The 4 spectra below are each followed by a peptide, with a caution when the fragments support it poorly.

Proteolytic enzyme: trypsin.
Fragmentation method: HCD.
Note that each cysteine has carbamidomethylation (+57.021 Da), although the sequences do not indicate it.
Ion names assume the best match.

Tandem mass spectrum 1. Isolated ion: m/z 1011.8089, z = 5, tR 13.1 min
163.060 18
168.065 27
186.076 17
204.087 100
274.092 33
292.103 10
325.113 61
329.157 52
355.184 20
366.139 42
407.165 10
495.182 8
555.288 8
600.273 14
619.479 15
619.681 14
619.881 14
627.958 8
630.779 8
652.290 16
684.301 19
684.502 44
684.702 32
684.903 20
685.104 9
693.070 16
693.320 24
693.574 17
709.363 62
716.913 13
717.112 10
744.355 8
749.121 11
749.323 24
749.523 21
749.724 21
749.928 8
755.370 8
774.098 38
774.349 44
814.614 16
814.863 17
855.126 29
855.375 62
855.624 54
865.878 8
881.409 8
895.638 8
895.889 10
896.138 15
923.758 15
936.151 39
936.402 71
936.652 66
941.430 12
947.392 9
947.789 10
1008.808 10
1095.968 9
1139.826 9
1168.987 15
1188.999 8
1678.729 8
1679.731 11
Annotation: -
Peptide call: none found

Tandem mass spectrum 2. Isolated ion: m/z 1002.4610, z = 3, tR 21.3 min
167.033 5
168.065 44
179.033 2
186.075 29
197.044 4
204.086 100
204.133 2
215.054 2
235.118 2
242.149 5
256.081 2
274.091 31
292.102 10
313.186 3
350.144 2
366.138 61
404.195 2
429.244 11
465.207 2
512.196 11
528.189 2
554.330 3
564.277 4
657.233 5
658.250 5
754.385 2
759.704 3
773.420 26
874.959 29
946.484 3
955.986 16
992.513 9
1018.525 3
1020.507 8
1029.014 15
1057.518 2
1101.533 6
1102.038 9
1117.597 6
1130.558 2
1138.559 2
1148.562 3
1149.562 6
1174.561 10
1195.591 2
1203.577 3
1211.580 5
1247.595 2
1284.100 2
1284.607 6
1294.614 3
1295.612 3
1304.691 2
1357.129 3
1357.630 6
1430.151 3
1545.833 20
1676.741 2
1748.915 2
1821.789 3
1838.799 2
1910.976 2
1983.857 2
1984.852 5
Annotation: -
Peptide call: no reliable match

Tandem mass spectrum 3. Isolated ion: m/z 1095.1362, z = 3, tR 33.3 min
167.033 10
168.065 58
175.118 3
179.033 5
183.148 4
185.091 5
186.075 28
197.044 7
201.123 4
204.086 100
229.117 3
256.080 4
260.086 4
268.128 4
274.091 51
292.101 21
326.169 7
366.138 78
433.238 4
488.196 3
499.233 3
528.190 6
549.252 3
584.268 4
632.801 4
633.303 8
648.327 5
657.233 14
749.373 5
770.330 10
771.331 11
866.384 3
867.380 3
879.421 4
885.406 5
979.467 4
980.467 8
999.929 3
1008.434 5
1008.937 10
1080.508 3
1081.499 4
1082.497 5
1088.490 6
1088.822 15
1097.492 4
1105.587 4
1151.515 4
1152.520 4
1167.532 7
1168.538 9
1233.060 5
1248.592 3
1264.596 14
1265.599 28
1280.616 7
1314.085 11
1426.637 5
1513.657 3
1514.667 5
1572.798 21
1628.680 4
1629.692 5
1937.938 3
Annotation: -
Peptide call: not identified

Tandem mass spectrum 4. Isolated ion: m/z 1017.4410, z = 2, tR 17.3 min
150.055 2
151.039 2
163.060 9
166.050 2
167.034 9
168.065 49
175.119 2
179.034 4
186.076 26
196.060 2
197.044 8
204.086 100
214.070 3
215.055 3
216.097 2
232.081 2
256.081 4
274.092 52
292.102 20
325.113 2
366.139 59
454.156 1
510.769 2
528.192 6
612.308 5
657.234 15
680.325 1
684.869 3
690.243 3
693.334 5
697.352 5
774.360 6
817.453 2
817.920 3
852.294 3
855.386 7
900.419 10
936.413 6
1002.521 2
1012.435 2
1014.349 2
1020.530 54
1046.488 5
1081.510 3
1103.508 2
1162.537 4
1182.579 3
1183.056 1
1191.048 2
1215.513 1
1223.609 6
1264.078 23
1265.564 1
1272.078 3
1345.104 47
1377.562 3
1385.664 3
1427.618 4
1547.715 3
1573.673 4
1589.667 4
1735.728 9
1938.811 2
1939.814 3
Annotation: -
Peptide call: no reliable match